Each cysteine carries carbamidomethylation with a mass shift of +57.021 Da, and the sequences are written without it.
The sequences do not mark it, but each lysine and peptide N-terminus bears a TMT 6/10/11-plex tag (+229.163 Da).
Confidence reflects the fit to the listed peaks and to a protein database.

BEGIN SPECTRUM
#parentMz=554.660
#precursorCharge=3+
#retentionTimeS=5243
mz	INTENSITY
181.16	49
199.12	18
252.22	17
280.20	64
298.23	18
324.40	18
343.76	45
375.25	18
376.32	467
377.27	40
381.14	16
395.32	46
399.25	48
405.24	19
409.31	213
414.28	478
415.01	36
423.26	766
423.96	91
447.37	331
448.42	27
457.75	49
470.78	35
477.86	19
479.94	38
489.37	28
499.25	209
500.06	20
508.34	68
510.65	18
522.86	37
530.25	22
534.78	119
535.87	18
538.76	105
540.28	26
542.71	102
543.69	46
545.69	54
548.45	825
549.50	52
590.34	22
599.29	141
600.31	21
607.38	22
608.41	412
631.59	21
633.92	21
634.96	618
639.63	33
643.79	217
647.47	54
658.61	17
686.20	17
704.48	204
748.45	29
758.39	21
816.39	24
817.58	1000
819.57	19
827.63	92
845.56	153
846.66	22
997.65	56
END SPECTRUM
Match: CVSQIPTVTAK
Assignment confidence: firm, 99%
Next best: n/a
Elemental formula: C67[13C]8H130N16[15N]2O21S
Calculated monoisotopic mass: 1660.9588 Da
Bonds covered: 8 of 10
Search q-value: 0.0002
Protein: PSI domain-containing protein (PAPYR_1971, A0ABQ8USA2)
Position in protein: 330-340
Organism: Paratrimastix pyriformis
Precursor neutral mass: 1660.958 Da
Matched peaks: 376.32 -> y1; 377.27 -> y1 isotope; 409.31 -> b5^2; 414.28 -> y6-H2O^2; 423.26 -> y6^2; 447.37 -> y2; 448.42 -> y2 isotope; 457.75 -> b6^2; 479.94 -> y7^2; 489.37 -> b2; 499.25 -> b7-H2O^2; 508.34 -> b7^2; 548.45 -> y3; 549.50 -> y3 isotope; 599.29 -> b9-H2O^2; 608.41 -> b9^2; 634.96 -> b10-H2O^2; 643.79 -> b10^2; 647.47 -> y4; 704.48 -> b4; 748.45 -> y5; 817.58 -> b5; 827.63 -> y6-H2O; 845.56 -> y6; 846.66 -> y6 isotope; 997.65 -> b7-H2O

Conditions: Sample organism: Paratrimastix pyriformis. Recorded for this sample: material: cells; tmt channels: differential centrifugation subcellular fractions (LOPIT). Enzyme used for proteolysis: trypsin. Instrument used: Orbitrap Fusion. Fragmentation used: CID. Expect fragment mass errors of up to 0.5 m/z.